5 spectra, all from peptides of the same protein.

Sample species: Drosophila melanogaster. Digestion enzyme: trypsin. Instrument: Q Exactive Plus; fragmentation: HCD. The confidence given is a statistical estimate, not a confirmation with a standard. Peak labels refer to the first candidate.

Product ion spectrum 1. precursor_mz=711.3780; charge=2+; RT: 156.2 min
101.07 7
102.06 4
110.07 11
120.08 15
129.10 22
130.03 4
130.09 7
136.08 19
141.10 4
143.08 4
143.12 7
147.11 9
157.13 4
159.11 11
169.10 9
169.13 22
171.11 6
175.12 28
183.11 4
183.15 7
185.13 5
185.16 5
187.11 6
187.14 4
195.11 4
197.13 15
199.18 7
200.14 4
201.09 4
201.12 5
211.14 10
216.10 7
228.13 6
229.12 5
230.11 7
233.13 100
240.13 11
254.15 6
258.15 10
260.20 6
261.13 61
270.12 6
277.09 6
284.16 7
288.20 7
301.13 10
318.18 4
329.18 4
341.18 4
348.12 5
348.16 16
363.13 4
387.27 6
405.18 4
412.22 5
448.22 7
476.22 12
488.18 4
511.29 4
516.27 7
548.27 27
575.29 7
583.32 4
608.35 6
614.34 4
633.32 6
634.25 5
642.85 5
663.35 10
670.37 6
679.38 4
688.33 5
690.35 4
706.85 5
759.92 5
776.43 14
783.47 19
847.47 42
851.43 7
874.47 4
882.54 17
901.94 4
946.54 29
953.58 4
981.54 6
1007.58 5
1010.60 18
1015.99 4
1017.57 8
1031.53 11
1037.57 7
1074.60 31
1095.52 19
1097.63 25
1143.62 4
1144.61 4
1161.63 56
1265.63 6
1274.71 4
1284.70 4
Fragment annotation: [(233.13, "a2"), (261.13, "b2"), (1161.63, "y11"), (847.47, "y7"), (1074.60, "y10"), (946.54, "y8"), (175.12, "y1"), (1097.63, "y11-64"), (783.47, "y7-64"), (1010.60, "y10-64"), (882.54, "y8-64"), (348.16, "b3"), (197.13, "b2-64"), (776.43, "y6"), (476.22, "b5"), (240.13, "LSG-18 internal"), (258.15, "LSG internal"), (663.35, "y5"), (1017.57, "y9"), (216.10, "SGA internal"), (143.12, "AV-28 internal"), (284.16, "b3-64"), (575.29, "b6"), (288.20, "y2"), (448.22, "a5"), (171.11, "AV internal"), (387.27, "y3"), (277.09, "M(ox)E internal"), (228.13, "GAV internal"), (201.12, "LS internal"), (412.22, "b5-64"), (185.13, "AL internal"), (229.12, "EV internal"), (679.38, "precursor-64^2"), (1144.61, "y11-17"), (329.18, "LSGA internal"), (953.58, "y9-64"), (183.11, "LS-18 internal"), (341.18, "b4-64"), (1274.71, "y12"), (102.06, "immonium E"), (405.18, "b4"), (511.29, "b6-64"), (157.13, "AL-28 internal"), (1143.62, "y11-18")]
Peptide call: M(ox)LSGAVALM(ox)EVIR
Chance of being right: 0.99
Alternatives: none found

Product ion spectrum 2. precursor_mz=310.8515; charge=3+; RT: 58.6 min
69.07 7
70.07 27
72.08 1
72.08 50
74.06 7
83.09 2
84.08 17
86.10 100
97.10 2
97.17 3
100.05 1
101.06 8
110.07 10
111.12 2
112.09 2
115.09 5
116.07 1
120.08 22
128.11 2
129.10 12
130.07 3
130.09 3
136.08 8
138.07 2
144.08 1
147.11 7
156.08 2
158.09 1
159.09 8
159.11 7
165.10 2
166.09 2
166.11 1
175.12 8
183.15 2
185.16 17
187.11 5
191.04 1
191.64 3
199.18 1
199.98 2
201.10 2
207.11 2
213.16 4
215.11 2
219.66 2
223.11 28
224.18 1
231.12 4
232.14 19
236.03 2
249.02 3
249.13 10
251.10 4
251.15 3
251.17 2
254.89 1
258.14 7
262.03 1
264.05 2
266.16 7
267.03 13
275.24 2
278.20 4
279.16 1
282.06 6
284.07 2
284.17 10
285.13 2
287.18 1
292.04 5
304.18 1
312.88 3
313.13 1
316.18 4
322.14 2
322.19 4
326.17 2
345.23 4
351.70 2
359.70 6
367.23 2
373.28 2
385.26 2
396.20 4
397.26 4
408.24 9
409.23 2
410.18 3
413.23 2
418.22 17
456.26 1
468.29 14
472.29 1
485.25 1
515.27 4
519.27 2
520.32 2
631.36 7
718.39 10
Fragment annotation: [(86.10, "immonium L/I"), (72.08, "immonium V"), (223.11, "SY-28 internal"), (84.08, "immonium K-17"), (185.16, "a2"), (468.29, "y4"), (129.10, "y1-18"), (718.39, "y6"), (110.07, "immonium H"), (284.17, "y2"), (136.08, "immonium Y"), (159.11, "VS-28 internal"), (147.11, "y1"), (631.36, "y5"), (74.06, "y1^2"), (266.16, "y2-18"), (359.70, "y6^2"), (187.11, "VS internal"), (251.10, "SY internal"), (322.19, "ALH internal"), (316.18, "y5^2"), (213.16, "b2"), (397.26, "y3"), (130.09, "y1-17"), (251.15, "LH internal"), (409.23, "y7^2"), (322.14, "SYA internal"), (485.25, "YALH internal")]
Peptide call: IVSYALHK
Chance of being right: 0.99
Alternatives: none found

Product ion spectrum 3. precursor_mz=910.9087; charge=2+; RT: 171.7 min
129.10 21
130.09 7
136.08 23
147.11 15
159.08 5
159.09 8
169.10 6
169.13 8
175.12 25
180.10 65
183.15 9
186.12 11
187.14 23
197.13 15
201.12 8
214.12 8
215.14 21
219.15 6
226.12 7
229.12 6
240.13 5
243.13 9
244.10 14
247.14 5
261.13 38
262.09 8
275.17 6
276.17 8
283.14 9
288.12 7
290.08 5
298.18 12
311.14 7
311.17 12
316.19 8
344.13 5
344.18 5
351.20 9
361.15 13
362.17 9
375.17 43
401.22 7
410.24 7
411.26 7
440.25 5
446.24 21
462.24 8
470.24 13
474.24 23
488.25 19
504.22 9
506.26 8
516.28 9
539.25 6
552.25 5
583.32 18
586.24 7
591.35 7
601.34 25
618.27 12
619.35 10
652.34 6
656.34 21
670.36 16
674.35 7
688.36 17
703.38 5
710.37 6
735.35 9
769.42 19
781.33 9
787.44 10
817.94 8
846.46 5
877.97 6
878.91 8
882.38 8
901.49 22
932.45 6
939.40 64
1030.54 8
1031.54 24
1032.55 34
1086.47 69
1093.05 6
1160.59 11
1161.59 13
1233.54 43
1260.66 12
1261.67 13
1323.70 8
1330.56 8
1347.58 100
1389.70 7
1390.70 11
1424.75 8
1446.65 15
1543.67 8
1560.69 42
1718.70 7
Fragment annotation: [(1347.58, "y10"), (1086.47, "y8"), (939.40, "y7"), (1233.54, "y9"), (375.17, "b3"), (1560.69, "y12"), (261.13, "b2"), (175.12, "y1"), (136.08, "immonium Y"), (474.24, "b4"), (446.24, "a4"), (197.13, "b2-64"), (1446.65, "y11"), (361.15, "M(ox)NV internal"), (311.17, "b3-64"), (618.27, "y4"), (781.33, "y5"), (735.35, "b6"), (504.22, "y3"), (878.91, "precursor-64^2"), (1543.67, "y12-17"), (882.38, "y6"), (1330.56, "y10-17"), (276.17, "y2"), (410.24, "b4-64")]
Peptide call: LM(ox)NVNFFGTYNC(nem)TR
Chance of being right: 0.99
Alternatives: none found

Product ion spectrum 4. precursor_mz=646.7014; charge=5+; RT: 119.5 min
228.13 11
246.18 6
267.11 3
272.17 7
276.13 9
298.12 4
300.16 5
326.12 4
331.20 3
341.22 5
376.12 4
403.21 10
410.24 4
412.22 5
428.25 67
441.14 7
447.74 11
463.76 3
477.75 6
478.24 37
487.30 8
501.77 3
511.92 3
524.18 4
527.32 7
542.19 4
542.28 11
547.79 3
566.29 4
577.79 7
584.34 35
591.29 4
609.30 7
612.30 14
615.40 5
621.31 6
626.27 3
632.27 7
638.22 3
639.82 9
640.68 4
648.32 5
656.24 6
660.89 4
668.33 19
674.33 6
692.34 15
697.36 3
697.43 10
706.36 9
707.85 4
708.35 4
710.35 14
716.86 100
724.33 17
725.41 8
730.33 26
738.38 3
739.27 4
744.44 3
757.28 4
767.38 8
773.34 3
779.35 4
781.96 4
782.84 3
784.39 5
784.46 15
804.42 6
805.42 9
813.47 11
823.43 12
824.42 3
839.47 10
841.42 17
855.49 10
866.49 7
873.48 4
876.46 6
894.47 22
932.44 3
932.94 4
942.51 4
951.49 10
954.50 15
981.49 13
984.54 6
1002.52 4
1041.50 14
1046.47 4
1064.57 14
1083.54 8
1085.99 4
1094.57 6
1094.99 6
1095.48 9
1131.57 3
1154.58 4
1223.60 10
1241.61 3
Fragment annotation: [(716.86, "y12^2"), (478.24, "y12^3"), (730.33, "y18^3"), (894.47, "b9"), (668.33, "y11^2"), (692.34, "b7-18"), (1041.50, "b10"), (710.35, "b7"), (823.43, "b8"), (447.74, "b9^2"), (403.21, "b8-18^2"), (805.42, "b8-18"), (639.82, "y10^2"), (487.30, "y4"), (767.38, "y13^2"), (609.30, "b6"), (441.14, "PC(nem)D internal"), (272.17, "y2"), (656.24, "PC(nem)DTN internal"), (1094.99, "y18^2"), (876.46, "b9-18"), (615.40, "y5"), (412.22, "b8^2"), (757.28, "PC(nem)DTNT internal"), (298.12, "PC(nem)-28 internal"), (873.48, "y7"), (1085.99, "y18-18^2"), (1002.52, "y8"), (932.94, "y16^2 isotope"), (542.19, "PC(nem)DT internal"), (566.29, "y9^2"), (708.35, "y12-18^2 isotope"), (779.35, "y19^3"), (1046.47, "y17^2"), (591.29, "b6-18"), (707.85, "y12-18^2"), (326.12, "PC(nem) internal"), (782.84, "b14-18^2"), (501.77, "y8^2"), (932.44, "y16^2"), (1131.57, "y9"), (511.92, "y13^3"), (744.44, "y6"), (267.11, "b2")]
Peptide call: EHGVSVTLAM(ox)PC(nem)DTNTPGFEEEEKSKPR
Chance of being right: 0.99
Alternatives: none found
Further peaks fit a co-eluting peptide: NVRVEGEGLEASIGVPPSK/3 at m/z 646.68, with y3 331.20, y4 428.25, y5 527.32, y6 584.34, y7 697.43, b7 784.39, y8 784.46, b8 841.42, y9 855.49, b9 954.50, y10 984.54, b10 1083.54, b11 1154.58, b12 1241.61

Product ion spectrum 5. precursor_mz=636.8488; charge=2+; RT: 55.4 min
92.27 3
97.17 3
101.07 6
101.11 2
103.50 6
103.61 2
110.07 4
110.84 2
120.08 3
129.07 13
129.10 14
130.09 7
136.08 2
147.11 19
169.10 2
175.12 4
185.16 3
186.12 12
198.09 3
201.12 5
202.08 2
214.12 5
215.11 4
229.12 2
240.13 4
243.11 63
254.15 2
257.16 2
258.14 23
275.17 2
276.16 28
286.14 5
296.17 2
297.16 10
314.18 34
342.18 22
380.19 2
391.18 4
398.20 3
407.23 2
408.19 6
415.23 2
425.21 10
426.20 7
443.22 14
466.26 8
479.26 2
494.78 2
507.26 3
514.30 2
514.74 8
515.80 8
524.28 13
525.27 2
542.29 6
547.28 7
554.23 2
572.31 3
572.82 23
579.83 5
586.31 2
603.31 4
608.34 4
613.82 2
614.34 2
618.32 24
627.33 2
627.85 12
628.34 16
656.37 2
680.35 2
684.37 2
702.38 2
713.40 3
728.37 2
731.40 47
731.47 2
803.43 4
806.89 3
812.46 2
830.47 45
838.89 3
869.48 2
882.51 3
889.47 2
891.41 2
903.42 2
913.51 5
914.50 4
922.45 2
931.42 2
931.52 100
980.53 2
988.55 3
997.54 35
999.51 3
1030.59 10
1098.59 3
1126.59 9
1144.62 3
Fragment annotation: [(931.52, "y8"), (243.11, "b3"), (731.40, "y6"), (830.47, "y7"), (997.54, "b10"), (314.18, "a4"), (276.16, "y2"), (618.32, "y5"), (572.82, "y10^2"), (258.14, "y2-18"), (342.18, "b4"), (147.11, "y1"), (628.34, "precursor-17^2"), (129.10, "y1-18"), (443.22, "b5"), (524.28, "b6-18"), (129.07, "b2"), (186.12, "NV-28 internal"), (627.85, "precursor-18^2"), (425.21, "b5-18"), (1030.59, "y9"), (1126.59, "b11"), (515.80, "y9^2"), (466.26, "y8^2"), (547.28, "y4"), (426.20, "b5-17"), (130.09, "y1-17"), (542.29, "b6"), (101.07, "a2"), (201.12, "VT internal"), (913.51, "y8-18"), (214.12, "NV internal"), (608.34, "y11^2"), (391.18, "y3"), (914.50, "y8-17"), (215.11, "a3"), (882.51, "b9"), (1098.59, "a11"), (713.40, "y6-18"), (812.46, "y7-18"), (525.27, "b6-17"), (415.23, "a5"), (407.23, "y7-17^2"), (101.11, "immonium K"), (514.30, "a6")]
Peptide call: GANVTVIARDEK
Chance of being right: 0.99
Alternatives: none found
Further peaks fit a co-eluting peptide: DGIVETRVEQK/2 at m/z 637.34, with y2 275.17, b3 286.14, y7 889.47, y8 988.55, b9 999.51

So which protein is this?
3-dehydrosphinganine reductase (Kdsr, Q9VBU5).

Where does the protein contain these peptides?
GANVTVIARDEK (59-70), MLSGAVALMEVIR (71-83), LMNVNFFGTYNCTR (144-157), EHGVSVTLAMPCDTNTPGFEEEEKSKPR (209-236), IVSYALHK (305-312).

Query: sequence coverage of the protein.
The sequence coverage is 75 of 336 residues, equal to 22%.